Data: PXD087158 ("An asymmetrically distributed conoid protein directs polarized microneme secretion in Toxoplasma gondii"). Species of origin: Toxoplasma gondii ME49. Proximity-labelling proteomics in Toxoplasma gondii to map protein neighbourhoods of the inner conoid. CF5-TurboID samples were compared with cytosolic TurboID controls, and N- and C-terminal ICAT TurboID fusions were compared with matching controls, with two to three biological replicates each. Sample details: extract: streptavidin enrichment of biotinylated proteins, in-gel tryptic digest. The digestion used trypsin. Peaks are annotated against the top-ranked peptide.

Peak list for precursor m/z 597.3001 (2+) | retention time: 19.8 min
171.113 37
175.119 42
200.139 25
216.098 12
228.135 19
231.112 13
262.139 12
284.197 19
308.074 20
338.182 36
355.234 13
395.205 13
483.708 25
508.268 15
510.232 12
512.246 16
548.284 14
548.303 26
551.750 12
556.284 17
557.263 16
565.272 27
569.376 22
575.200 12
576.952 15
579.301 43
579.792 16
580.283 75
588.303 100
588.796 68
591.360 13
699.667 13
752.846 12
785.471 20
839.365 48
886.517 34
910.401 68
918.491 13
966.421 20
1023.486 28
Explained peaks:
175.119 y1 +R
338.182 y2 +Y
510.232 y4 +GD
839.365 y7 +NQS
910.401 y8 +A
1023.486 y9 +I
512.246 y9++
171.113 b2 +VA
284.197 b3 +I
355.234 b4 +A
216.098 int QS
ID: VAIANQSGDYR (prob. 0.99)
Molecular formula: C50H80N16O18 | Calculated monoisotopic mass: 1192.5836 Da | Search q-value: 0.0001 | Species: Toxoplasma gondii | Residues whose order the peaks leave open: V1-A2, N5-S7, G8-D9